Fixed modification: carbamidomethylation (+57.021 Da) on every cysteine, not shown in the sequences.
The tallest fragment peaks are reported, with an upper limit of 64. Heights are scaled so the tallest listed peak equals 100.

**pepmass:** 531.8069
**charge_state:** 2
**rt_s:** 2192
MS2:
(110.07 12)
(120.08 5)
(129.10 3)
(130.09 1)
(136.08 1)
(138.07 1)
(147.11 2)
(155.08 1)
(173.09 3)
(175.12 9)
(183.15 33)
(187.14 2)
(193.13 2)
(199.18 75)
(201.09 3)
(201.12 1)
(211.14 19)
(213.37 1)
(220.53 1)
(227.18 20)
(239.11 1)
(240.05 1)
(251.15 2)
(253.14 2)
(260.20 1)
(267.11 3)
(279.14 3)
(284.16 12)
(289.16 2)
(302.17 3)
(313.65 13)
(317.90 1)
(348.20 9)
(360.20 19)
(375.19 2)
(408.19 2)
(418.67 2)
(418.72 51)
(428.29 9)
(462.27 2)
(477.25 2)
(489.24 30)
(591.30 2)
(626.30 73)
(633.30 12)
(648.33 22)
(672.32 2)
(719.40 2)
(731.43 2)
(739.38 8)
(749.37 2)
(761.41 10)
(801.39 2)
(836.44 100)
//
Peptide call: LIPIHEANR
Conf.: 0.99
Next best: none in contention
Modifications: none
Theoretical neutral mass: 1061.5982 Da
Mass error: +1.0 ppm
Cleavages seen: 7 of 8
Protein match: Dedicator of cytokinesis protein 7 (DOCK7, Q96N67)
Protein's organism: Homo sapiens
Precursor neutral mass: 1061.599 Da
Order not shown by the fragments: none
Annotation: y7 at 836.44, a2 at 199.18, y5 at 626.30, y7^2+ at 418.72, int. IP-CO at 183.15, y4 at 489.24, b2 at 227.18, int. IP at 211.14, y3 at 360.20, y5^2+ at 313.65, immonium H at 110.07, y1 at 175.12, int. PIH at 348.20, y6 at 739.38, int. EA-CO at 173.09, int. EA at 201.09, int. HE at 267.11, int. PIHE at 477.25, y2 at 289.16, int. IH at 251.15, int. HE-CO at 239.11

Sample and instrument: The analysed material came from Homo sapiens. For these spectra the fragmentation method was HCD.